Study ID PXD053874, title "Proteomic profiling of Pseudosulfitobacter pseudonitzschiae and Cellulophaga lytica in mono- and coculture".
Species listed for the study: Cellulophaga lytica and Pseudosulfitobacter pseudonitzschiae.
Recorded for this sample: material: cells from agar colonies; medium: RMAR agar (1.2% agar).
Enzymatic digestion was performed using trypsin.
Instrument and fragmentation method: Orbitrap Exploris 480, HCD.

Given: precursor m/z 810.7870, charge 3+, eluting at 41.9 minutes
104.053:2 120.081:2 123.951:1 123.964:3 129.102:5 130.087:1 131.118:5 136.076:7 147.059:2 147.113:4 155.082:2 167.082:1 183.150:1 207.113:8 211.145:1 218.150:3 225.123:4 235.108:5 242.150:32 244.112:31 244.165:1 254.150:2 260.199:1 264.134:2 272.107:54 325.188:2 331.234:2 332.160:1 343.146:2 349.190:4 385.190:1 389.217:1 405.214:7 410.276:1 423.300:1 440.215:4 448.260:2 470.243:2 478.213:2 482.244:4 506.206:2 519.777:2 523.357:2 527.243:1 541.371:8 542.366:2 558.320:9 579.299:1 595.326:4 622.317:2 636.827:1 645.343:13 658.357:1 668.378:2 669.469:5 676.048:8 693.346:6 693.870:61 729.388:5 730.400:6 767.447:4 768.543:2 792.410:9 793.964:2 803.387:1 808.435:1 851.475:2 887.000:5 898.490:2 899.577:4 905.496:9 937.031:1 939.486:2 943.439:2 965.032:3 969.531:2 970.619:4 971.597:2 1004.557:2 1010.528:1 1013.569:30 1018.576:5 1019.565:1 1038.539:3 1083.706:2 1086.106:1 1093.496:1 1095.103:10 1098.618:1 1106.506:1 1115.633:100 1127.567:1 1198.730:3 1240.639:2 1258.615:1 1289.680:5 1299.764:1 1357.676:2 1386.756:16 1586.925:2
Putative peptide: IQYPGVADSISTDLAMVKPIAIK
How sure: 0.99
Modifications: none; Molecular formula: C110H184N26O33S; Calculated monoisotopic mass: 2429.3240 Da; Mass error: +6.2 ppm; Intensity explained: 30%; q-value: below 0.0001; Organism: Cellulophaga lytica; Stretches of unproven order: I1-Q2, G5-V6, S9-S11, P19-I20
What each peak is:
| m/z | ion |
|---|---|
| 104.053 | immonium M |
| 129.102 | y(1)-H2O |
| 130.087 | y(1)-NH3 |
| 136.076 | immonium Y |
| 147.113 | y(1) |
| 225.123 | b(2)-NH3 |
| 242.150 | b(2) |
| 254.150 | internal PGV |
| 260.199 | y(2) |
| 325.188 | internal PGVA |
| 331.234 | y(3) |
| 405.214 | b(3) |
| 410.276 | internal KPIA |
| 440.215 | internal PGVAD |
| 527.243 | internal PGVADS |
| 541.371 | y(5) |
| 658.357 | b(6) |
| 669.469 | y(6) |
| 676.048 | y(20)(3+) |
| 729.388 | b(7) |
| 730.400 | y(21)(3+) |
| 768.543 | y(7) |
| 793.964 | y(15)(2+) |
| 851.475 | y(16)(2+) |
| 887.000 | y(17)(2+) |
| 899.577 | y(8) |
| 965.032 | y(19)(2+) |
| 970.619 | y(9) |
| 1004.557 | y(20)-H2O(2+) |
| 1013.569 | y(20)(2+) |
| 1083.706 | y(10) |
| 1086.106 | y(21)-H2O(2+) |
| 1095.103 | y(21)(2+) |
| 1198.730 | y(11) |
| 1299.764 | y(12) |
| 1586.925 | y(15) |